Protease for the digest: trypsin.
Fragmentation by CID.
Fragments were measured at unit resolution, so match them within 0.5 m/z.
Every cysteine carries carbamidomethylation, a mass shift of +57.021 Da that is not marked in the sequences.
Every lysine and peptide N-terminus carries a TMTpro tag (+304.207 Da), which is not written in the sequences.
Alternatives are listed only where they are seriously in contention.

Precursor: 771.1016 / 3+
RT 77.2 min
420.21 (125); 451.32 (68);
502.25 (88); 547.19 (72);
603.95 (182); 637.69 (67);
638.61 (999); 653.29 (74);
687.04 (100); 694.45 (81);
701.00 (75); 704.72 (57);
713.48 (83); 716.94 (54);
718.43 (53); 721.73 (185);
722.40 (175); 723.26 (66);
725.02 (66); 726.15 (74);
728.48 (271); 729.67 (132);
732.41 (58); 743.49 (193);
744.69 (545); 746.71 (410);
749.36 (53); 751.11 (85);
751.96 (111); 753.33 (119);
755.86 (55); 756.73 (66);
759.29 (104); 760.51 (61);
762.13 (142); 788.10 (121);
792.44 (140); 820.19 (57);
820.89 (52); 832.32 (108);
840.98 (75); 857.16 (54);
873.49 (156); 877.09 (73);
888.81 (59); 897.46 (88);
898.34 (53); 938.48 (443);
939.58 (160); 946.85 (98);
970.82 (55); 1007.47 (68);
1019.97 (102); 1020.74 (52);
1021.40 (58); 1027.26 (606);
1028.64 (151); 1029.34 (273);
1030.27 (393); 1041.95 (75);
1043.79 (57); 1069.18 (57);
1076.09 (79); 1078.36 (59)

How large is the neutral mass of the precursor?
2310.283 Da, where the mass equals 3 times (m/z − 1.00728).

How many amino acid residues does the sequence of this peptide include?
The peptide has 14 residues.

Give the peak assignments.
502.25 is y4+, 728.48 is y6+ +PE, 938.48 is y8+ +PI, 946.85 is y13++, 420.21 is b1+ +D, 603.95 is b5++, 1069.18 is b13++, 1007.47 is y9-H3PO4+, 638.61 is b6-H3PO4++, 687.04 is b7-H3PO4++, 743.49 is b8-H3PO4++, 970.82 is b12-H3PO4++, 792.44 is b8++ or b9-H3PO4++, 1019.97 is b12++ or b13-H3PO4++, 729.67 is y6+ M+1, 939.58 is y8+ M+1

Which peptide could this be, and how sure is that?
DIQKLS(ph)PIPEEVVR, probability 99%

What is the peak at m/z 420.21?
At m/z 420.21: b1+, corresponding to the first residue (D), charge 1+.

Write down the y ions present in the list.
y4, y6, y8 and y13.

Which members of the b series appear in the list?
b1, b5 and b13.